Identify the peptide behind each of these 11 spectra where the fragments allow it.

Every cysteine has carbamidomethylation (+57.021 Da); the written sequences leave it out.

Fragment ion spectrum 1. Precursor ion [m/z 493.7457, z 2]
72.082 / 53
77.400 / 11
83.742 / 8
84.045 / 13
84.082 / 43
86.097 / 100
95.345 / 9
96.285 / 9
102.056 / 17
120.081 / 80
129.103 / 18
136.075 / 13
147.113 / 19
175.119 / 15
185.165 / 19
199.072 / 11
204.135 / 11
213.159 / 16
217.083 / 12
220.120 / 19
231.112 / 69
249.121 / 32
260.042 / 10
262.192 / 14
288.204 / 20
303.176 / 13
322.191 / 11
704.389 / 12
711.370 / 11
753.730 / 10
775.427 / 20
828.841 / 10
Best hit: no confident match
Precursor neutral mass: 985.477 Da

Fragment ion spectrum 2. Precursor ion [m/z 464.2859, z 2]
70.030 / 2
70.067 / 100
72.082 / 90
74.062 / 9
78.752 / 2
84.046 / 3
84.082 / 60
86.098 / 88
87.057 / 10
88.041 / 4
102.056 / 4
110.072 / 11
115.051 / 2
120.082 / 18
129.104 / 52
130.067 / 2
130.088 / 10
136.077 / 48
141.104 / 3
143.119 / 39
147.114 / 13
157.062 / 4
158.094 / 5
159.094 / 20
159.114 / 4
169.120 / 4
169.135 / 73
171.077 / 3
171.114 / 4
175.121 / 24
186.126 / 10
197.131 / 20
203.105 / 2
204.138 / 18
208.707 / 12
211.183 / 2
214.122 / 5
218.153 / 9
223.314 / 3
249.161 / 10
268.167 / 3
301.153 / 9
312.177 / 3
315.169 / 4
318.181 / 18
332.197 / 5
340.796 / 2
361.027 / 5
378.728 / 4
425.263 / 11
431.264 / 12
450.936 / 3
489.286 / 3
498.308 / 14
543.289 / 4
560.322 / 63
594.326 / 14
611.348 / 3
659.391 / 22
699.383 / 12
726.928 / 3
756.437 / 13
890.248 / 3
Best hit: (+42.01)-NIKVNVAK (confidence 99%)
Calculated monoisotopic mass: 926.5549 Da; Bond coverage: 5 of 7; Precursor neutral mass: 926.557 Da
Assigned peaks: y(1) = 147.11 | y(2) = 218.15 | y(4) = 431.26 | b(1) = 157.06 | b(4) 2+ = 249.16 | b(5) = 611.35 | y(1)-H2O = 129.10 | y(1)-NH3 = 130.09 | b(5)-NH3 = 594.33 | imm. V = 72.08 | imm. K-NH3 = 84.08 | imm. L/I = 86.10 | imm. N = 87.06

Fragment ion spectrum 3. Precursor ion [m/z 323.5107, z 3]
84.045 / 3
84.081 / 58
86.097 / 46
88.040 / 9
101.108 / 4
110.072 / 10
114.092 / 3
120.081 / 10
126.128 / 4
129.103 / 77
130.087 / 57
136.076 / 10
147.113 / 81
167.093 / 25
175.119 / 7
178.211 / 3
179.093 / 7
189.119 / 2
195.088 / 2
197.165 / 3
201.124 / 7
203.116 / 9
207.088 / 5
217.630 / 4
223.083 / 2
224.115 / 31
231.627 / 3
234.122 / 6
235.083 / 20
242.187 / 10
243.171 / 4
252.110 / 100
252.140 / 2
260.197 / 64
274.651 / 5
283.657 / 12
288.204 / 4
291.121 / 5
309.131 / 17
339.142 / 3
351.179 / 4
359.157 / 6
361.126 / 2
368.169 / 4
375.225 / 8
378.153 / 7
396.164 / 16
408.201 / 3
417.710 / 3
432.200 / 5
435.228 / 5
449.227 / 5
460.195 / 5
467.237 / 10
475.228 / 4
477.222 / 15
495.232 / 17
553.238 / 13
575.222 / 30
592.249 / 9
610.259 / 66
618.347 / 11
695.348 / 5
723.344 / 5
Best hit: MSYLN(+0.98)VLK (confidence 95%)
Calculated monoisotopic mass: 967.5049 Da; Bond coverage: 4 of 7; Precursor neutral mass: 967.510 Da
Assigned peaks: y(1) = 147.11 | y(2) = 260.20 | b(4) = 495.23 | b(5) = 610.26 | y(1)-H2O = 129.10 | y(1)-NH3 = 130.09 | y(2)-H2O = 242.19 | y(2)-NH3 = 243.17 | b(4)-H2O = 477.22 | b(5)-H2O = 592.25 | a(4) = 467.24 | imm. K-NH3 = 84.08 | imm. L/I = 86.10 | imm. K = 101.11 | imm. Y = 136.08

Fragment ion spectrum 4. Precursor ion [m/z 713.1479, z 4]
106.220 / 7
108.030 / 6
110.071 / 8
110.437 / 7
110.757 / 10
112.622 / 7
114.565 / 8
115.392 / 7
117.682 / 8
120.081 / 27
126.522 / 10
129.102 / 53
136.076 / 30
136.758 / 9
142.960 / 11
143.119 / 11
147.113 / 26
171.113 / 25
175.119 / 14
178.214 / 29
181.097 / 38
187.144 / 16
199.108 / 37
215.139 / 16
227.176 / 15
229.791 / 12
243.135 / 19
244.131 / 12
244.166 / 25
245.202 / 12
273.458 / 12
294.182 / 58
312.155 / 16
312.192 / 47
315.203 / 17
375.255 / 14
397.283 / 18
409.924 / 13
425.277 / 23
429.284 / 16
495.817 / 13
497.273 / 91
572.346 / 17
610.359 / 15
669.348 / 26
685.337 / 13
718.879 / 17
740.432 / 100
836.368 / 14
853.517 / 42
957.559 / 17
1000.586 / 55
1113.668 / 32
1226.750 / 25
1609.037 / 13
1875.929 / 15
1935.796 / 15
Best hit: unknown
Precursor neutral mass: 2848.562 Da

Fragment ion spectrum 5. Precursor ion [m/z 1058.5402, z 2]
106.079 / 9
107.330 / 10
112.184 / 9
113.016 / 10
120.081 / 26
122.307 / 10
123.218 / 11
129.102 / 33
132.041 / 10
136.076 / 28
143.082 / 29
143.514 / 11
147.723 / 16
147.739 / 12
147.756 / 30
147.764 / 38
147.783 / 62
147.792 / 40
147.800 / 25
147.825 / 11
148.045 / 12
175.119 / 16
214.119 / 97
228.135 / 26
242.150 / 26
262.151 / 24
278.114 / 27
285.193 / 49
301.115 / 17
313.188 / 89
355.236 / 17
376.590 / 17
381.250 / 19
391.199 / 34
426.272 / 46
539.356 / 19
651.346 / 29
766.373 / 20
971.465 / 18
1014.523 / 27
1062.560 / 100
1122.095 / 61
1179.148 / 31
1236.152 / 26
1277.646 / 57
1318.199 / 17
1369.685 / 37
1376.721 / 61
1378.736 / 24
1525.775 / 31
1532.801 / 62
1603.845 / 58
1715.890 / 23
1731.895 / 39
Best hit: (+42.01)-QN(+0.98)VQAGVVSQPAKDFLESR (confidence 70%) / (+42.01)-QNVQAGVVSQPAKDFLESR at M+1 (confidence 15%) / (+42.01)-QNVQ(+0.98)AGVVSQPAKDFLESR (confidence 5%)
Precursor neutral mass: 2115.066 Da
Assigned peaks, assuming the first: y(1) = 175.12 | y(2) = 262.15 | y(3) = 391.20 | y(5) = 651.35 | y(6) = 766.37 | y(9) = 1062.56 | y(11) = 1277.65 | y(12) = 1376.72 | y(14) = 1532.80 | y(15) = 1603.85 | y(16) = 1731.90 | a(1) = 143.08 | int AGV = 228.14 | imm. F = 120.08

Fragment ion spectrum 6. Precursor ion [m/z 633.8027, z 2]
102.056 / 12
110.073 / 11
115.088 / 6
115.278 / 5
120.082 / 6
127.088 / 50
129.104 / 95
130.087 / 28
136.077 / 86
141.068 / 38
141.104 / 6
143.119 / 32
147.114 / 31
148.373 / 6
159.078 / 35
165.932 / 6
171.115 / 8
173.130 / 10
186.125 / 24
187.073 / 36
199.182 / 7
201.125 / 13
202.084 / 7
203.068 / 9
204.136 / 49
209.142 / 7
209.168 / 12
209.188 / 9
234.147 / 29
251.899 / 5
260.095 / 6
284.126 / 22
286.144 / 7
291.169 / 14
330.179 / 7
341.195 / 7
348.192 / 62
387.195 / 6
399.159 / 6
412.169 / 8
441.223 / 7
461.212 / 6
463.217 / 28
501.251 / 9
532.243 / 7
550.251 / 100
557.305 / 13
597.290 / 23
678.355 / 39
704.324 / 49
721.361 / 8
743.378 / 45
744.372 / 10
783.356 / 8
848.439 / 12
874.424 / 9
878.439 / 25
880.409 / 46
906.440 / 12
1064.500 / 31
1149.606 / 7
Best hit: (+42.01)-E(-18.01)YTGIKSDGSGK at M+1 (confidence 99%)
Calculated monoisotopic mass: 1264.5935 Da; Bond coverage: 7 of 11; From protein: Outer surface protein A (ospA, Q09087); Precursor neutral mass: 1265.591 Da (M+1 peak)
Assigned peaks: y(1) = 147.11 | y(2) = 204.14 | y(3) = 291.17 | y(4) = 348.19 | y(5) = 463.22 | y(6) = 550.25 | y(7) = 678.36 | y(1)-H2O = 129.10 | y(1)-NH3 = 130.09 | y(2)-H2O = 186.13 | y(4)-H2O = 330.18 | y(6)-H2O = 532.24 | int GSG = 202.08 | imm. Y = 136.08

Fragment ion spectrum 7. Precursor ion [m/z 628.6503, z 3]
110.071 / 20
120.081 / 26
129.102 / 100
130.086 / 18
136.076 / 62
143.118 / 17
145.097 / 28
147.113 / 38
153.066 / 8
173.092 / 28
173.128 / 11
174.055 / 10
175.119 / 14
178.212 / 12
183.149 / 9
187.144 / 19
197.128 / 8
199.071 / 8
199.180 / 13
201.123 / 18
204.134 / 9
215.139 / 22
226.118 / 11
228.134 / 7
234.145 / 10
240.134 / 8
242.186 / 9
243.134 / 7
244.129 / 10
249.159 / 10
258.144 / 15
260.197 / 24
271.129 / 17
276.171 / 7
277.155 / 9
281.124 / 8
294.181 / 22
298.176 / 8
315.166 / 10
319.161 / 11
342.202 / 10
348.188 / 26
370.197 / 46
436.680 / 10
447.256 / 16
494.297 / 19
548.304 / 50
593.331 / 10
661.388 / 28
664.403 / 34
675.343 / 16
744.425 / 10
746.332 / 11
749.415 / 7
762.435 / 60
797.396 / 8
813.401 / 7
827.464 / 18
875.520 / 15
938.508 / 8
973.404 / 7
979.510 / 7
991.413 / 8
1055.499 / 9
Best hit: unidentified
Precursor neutral mass: 1882.929 Da

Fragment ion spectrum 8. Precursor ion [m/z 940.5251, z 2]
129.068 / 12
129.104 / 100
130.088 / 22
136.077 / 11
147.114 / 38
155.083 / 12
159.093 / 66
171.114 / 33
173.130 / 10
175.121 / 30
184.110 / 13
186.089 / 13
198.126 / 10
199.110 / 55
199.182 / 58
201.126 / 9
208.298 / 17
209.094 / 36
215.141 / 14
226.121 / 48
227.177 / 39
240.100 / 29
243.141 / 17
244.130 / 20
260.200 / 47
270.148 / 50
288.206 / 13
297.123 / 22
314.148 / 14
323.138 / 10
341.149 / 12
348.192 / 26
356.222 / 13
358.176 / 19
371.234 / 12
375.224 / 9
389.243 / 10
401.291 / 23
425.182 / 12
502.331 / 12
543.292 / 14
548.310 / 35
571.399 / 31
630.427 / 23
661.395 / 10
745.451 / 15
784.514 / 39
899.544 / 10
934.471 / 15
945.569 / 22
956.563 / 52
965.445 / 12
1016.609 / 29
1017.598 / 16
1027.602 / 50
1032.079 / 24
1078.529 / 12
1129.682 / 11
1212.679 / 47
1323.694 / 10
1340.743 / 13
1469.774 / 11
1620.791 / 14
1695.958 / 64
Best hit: unknown
Precursor neutral mass: 1879.036 Da

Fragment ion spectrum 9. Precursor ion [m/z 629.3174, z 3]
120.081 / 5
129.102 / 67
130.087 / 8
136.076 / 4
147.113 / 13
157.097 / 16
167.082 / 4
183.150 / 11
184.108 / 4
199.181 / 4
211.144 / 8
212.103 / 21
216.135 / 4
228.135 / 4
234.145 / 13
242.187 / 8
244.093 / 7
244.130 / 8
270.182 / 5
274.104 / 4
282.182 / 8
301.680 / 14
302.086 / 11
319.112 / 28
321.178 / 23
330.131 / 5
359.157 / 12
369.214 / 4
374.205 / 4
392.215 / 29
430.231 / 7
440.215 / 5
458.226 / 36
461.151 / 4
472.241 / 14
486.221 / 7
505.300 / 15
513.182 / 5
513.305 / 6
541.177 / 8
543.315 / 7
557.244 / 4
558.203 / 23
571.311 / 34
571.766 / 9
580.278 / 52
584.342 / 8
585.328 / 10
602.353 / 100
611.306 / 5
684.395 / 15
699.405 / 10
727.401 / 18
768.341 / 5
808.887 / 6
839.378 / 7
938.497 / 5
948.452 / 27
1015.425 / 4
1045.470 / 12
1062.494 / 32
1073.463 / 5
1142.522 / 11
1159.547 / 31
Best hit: not identified
Precursor neutral mass: 1884.930 Da

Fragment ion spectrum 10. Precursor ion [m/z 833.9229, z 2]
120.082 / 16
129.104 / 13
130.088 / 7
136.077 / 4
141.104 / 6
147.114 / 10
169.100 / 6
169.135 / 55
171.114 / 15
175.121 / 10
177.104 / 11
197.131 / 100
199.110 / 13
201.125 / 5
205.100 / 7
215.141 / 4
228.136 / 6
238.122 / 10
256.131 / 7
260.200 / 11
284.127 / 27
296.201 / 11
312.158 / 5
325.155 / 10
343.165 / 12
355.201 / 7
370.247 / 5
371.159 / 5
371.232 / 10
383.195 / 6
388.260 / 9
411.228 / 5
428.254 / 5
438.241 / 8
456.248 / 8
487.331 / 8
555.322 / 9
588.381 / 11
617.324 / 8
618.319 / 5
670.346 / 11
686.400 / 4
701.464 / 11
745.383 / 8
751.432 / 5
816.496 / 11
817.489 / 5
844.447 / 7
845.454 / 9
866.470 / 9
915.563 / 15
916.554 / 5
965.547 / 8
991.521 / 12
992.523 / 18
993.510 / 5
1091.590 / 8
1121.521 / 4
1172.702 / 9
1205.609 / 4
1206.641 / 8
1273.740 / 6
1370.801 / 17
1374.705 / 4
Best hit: unknown
Precursor neutral mass: 1665.831 Da

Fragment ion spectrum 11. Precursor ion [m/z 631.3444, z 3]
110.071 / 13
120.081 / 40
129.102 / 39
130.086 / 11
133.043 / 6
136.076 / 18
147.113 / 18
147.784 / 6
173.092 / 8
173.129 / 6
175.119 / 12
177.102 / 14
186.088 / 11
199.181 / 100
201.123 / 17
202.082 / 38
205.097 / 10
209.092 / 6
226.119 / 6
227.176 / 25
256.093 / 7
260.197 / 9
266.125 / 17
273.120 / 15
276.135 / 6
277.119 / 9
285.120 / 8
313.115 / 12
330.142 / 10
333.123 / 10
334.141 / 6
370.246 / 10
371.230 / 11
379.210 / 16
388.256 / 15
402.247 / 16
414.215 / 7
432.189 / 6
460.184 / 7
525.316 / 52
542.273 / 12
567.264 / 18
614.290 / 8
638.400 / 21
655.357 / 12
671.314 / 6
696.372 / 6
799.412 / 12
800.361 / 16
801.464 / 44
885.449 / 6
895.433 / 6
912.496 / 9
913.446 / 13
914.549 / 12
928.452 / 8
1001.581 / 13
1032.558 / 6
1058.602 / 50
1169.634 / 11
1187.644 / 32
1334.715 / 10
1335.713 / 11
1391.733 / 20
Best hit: none found
Precursor neutral mass: 1891.011 Da

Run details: Organism of origin: Borreliella burgdorferi. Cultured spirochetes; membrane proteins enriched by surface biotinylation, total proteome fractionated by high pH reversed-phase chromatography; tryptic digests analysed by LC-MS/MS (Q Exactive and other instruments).